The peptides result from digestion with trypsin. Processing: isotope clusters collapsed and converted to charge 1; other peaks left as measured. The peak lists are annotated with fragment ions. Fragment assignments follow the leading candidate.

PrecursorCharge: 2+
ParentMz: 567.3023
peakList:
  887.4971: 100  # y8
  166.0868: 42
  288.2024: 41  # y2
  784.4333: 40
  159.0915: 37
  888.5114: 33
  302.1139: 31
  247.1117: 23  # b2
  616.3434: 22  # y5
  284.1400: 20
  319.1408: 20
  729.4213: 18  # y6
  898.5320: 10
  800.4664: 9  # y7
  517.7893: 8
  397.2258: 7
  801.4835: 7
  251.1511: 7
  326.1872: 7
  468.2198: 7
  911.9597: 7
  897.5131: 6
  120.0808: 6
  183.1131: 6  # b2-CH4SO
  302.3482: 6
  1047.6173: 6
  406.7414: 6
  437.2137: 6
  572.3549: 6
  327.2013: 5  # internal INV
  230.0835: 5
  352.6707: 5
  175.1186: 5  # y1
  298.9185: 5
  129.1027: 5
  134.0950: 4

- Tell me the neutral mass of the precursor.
  1132.590 Da = 2 × (m/z − 1.00728).

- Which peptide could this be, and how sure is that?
  1. VM[Oxidation]SAINVDLR, probability 99%

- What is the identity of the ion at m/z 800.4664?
  That peak, m/z 800.4664, is y7: the last 7 residues (AINVDLR), charge 1+.

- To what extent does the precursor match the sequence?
  m/z calculated: 567.3028. Resulting error: -0.9 ppm.

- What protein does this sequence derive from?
  RNA helicase (LOC113501530, A0A7E5WCX7, Trichoplusia ni), residues 383 to 392.

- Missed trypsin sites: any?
  Missed sites: 0.